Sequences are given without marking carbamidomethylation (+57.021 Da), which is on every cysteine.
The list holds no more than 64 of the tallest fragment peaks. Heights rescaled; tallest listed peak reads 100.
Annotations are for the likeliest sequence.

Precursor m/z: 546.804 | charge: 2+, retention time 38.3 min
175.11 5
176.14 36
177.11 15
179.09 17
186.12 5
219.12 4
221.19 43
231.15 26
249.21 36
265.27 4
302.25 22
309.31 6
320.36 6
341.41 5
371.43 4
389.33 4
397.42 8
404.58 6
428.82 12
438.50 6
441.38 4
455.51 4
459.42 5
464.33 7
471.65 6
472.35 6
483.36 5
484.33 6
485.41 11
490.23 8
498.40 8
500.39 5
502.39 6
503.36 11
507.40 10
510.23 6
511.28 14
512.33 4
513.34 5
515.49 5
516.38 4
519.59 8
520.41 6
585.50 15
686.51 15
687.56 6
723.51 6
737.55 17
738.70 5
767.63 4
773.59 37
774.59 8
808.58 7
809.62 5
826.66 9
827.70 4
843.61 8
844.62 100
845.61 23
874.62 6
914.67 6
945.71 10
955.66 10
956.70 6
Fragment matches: y4 (438.50) | y5 +F (585.50) | y6 +T (686.51) | y7 +S (773.59) | y8 +A (844.62) | y9 +T (945.71) | b2 +FT (249.21) | y8-H2O (826.66) | b2-H2O (231.15) | b3-H2O (302.25) | b4-H2O (389.33) | a2 (221.19) | y6 13C (687.56) | y7 13C (774.59) | y8-H2O 13C (827.70) | y8 13C (845.61)
Call: FTASTFTAIK(+6), probability 0.99
PTMs: a heavy SILAC label on K10 | Elemental formula: C45[13C]6H79N11O15 | Share of listed intensity explained: 50% | Bonds covered: 6 of 9 | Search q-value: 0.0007 | Taxon: Saccharomyces cerevisiae | Precursor neutral mass: 1091.593 Da

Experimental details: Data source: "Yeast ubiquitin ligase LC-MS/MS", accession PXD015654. This sample is of Saccharomyces cerevisiae origin. Sample details: material: cells; medium: synthetic complete medium (SILAC light/heavy); time: early logarithmic phase. The enzyme used for digestion was trypsin. The peptide ions were fragmented by CID; the mass spectrometer was LTQ Orbitrap Velos. Fragment m/z values are accurate only to about 0.5.